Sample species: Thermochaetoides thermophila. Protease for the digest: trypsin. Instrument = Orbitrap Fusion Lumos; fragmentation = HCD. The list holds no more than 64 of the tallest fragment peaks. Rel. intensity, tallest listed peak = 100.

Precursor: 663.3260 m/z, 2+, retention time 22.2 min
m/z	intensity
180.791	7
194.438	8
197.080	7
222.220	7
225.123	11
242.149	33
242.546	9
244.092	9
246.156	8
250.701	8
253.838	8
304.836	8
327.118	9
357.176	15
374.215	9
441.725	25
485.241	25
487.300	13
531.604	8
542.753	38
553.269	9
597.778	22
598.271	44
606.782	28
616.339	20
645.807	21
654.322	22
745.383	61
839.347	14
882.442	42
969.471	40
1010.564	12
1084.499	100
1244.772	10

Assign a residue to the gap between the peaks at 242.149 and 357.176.
For a gap of 115.027, the match is aspartate (D), with residue mass 115.027.

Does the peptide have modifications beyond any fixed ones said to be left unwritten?
No modification to report.

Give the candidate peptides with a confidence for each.
1. IQDSHEELQAR (prob. 0.99)

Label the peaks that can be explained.
225.123 b2-NH3; 242.149 b2; 244.092 int. QD; 246.156 y2; 357.176 b3; 374.215 y3; 441.725 y7^2; 485.241 y8^2; 487.300 y4; 542.753 y9^2; 597.778 y10-H2O^2; 598.271 y10-NH3^2; 606.782 y10^2; 616.339 y5; 654.322 precursor-H2O^2; 745.383 y6; 839.347 b7; 882.442 y7; 969.471 y8; 1084.499 y9

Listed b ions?
b2, b3 and b7.

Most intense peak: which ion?
The signal at m/z 1084.499 corresponds to y9, namely the last 9 residues (DSHEELQAR), charge 1+.

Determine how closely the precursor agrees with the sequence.
The calculated value is m/z 663.3258, and the resulting error is +0.2 ppm.